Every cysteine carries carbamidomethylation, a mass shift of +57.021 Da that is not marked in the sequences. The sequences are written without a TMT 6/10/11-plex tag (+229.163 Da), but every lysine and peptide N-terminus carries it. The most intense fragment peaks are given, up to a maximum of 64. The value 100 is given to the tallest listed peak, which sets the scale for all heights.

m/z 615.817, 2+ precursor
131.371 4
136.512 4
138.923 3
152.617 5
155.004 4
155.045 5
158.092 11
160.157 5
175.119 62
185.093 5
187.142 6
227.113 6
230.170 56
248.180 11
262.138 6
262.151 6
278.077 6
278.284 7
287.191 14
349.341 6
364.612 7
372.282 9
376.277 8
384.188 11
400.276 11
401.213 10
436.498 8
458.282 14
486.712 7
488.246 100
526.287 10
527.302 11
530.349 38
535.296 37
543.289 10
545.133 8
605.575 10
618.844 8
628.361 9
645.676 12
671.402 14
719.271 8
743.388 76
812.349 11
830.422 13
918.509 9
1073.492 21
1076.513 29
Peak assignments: 175.119 y1 +R, 401.213 y3 +PE, 488.246 y4 +S, 287.191 b1 +G, 400.276 b2 +L, 628.361 b4 +NN, 743.388 b5 +D, 830.422 b6 +S, 158.092 y1-NH3, 384.188 y3-NH3, 372.282 a2, 185.093 SP internal, 230.170 tag ion
Call: GLNNDSPER
Match confidence: 98%
Not ruled out: n/a
Theoretical neutral mass: 1229.6203 Da; Bonds covered: 6 of 8; Protein: SLIT-ROBO Rho GTPase-activating protein 1 (SRGAP1, Q7Z6B7)

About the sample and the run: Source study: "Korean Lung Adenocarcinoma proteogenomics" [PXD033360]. Sample source (organism): Homo sapiens. Sample details: material: lung tissue; clinical group: never-smoker lung adenocarcinoma without EGFR or ALK alteration; extract: tryptic peptides, high-pH reversed-phase fraction, global proteome; fraction: 19. Digestion of the proteins employed trypsin. The mass spectrometer used was Q Exactive, with HCD as the fragmentation method.